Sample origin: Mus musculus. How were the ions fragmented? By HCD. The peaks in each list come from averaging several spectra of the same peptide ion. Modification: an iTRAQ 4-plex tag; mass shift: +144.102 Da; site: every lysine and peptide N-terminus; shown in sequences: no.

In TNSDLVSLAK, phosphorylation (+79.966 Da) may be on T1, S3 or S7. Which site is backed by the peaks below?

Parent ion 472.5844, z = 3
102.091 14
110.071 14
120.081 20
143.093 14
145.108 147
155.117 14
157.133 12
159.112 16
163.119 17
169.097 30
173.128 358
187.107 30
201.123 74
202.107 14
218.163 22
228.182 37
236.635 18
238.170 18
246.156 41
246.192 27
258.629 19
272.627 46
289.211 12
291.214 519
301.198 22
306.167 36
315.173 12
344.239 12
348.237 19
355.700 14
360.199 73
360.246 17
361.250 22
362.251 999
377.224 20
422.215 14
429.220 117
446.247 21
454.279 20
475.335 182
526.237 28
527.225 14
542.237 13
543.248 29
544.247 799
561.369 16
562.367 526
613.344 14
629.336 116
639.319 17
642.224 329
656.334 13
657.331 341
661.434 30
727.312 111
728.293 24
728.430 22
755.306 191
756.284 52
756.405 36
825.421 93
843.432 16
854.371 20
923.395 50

The modified residue is S3: TNS(ph)DLVSLAK. b1 at 246.156 and b2 at 360.199 can be explained by S3 but not by T1. Agreement with y4 at 562.367, b4 at 642.224 and b5 at 755.306 is found for S3 but not for S7.

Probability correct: 0.99
Peak labels: 362.25 is y2, 544.25 is b4-H3PO4, 562.37 is y4, 291.21 is y1, 173.13 is internal SL-CO, 657.33 is b5-H3PO4, 642.22 is b4, 755.31 is b5, 475.34 is y3, 145.11 is intact tag, 429.22 is b3-H3PO4, 727.31 is a5, 201.12 is internal SL, 360.20 is b2, 923.40 is b7-H2O, 246.16 is b1, 756.41 is b6-H3PO4, 187.11 is internal VS, 661.43 is y5, 169.10 is internal VS-H2O, 218.16 is a1, 854.37 is b6, 238.17 is y3 2+, 159.11 is internal VS-CO, 843.43 is b7-H3PO4, 344.24 is y2-H2O